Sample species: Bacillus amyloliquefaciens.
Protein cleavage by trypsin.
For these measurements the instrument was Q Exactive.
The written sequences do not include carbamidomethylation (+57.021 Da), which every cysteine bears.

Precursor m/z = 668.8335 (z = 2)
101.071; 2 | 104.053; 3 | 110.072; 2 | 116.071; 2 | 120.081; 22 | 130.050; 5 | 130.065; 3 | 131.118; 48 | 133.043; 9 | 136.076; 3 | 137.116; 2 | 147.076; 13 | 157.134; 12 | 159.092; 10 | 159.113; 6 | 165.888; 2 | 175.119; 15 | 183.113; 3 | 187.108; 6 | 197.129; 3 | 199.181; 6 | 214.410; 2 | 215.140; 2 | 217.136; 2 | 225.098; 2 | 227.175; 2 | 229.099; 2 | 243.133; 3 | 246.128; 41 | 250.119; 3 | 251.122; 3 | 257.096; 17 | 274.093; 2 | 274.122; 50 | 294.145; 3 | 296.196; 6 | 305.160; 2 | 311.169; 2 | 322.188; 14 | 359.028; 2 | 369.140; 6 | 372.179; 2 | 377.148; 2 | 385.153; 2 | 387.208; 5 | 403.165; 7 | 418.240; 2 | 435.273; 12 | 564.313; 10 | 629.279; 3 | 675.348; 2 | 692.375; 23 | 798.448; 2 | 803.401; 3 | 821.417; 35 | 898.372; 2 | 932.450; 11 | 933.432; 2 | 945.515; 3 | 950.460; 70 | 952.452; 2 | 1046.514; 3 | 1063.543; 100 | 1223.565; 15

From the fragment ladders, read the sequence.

The neutral mass is 1335.652 Da for the 2+ precursor at m/z 668.8335.

From a start of water plus a proton (19.018), the y ions read from the C-terminal end:
y1 175.119: +156.101 = R
y2 322.188: +147.069 = F
y3 435.273: +113.085 = L/I
y4 564.313: +129.040 = E
y5 692.375: +128.062 = Q
y6 821.417: +129.042 = E
y7 950.460: +129.043 = E
y8 1063.543: +113.083 = L/I
y9 1223.565: +160.022 = C(+57.02)
Beyond the last y ion, up to the whole peptide (MH+): 113.09 = L/I

b fragments, read from the N-terminus, starting with one proton (1.007):
b2 274.122: +273.115 = a gap (could be C(+57.02) + L/I, or S + W, in either order)
b3 387.208: +113.086 = L/I

Answer: the peptide is LCLEEQEIFR, with calculated mass 1335.649 Da. The mass differences alone cannot distinguish L from I.

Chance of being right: 99%
Peak identities:
Imm-Q 101.071
Imm-F 120.081
Imm-C(cam) 133.043
y1 175.119
int. LE-CO 215.140
int. LE 243.133
a2 246.128
b2 274.122
y2-NH3 305.160
y2 322.188
int. LEE 372.179
int. CLE-H2O 385.153
b3 387.208
int. CLE 403.165
y3 435.273
y4 564.313
y5-NH3 675.348
y5 692.375
y6-H2O 803.401
y6 821.417
y7-H2O 932.450
y7-NH3 933.432
y7 950.460
y8-NH3 1046.514
y8 1063.543
y9 1223.565